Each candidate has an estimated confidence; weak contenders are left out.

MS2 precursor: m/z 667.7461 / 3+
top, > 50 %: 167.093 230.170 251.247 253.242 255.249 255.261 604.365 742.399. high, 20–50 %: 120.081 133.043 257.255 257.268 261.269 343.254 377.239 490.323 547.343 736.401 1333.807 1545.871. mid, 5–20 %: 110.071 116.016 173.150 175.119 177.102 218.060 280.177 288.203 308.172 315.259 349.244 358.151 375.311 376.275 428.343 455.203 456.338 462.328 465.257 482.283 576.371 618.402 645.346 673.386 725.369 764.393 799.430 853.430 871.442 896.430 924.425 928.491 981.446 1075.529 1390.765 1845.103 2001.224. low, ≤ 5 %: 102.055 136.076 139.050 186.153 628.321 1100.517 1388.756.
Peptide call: (+229.16)-LIPDSVGK(+229.16)DIEK(+229.16)
P(correct): 90%
Molecular formula: C82[13C]12H160N17[15N]3O26; Calculated mass: 2000.2126 Da; Error: +1.9 ppm; Protein: Small ribosomal subunit protein eS1 (RPS3A, A0A3Q2DBU0); Position in protein: 188-199; Measured neutral mass: 2000.216 Da; Residues whose order the peaks leave open: P3-D4, S5-D9, I10-E11
Identified fragments: 376.275 is y1+ | 618.402 is y3+ | 1333.807 is y8+ | 343.254 is b1+ | 456.338 is b2+ | 315.259 is a1+ | 428.343 is a2+ | 2001.224 is p+ | 102.055 is immonium E | 230.170 is tag ion

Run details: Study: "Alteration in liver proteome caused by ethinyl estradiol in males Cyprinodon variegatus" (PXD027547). The sample material stems from Cyprinodon variegatus. The sample: run type: fraction series; material: liver; sex: male; TMT mix: 5 ethinyl estradiol 100 ng/L pools and 5 solvent control (DMSO) pools; time: 7 days exposure. Digestion: trypsin. Note that the instrument was LTQ Orbitrap Elite.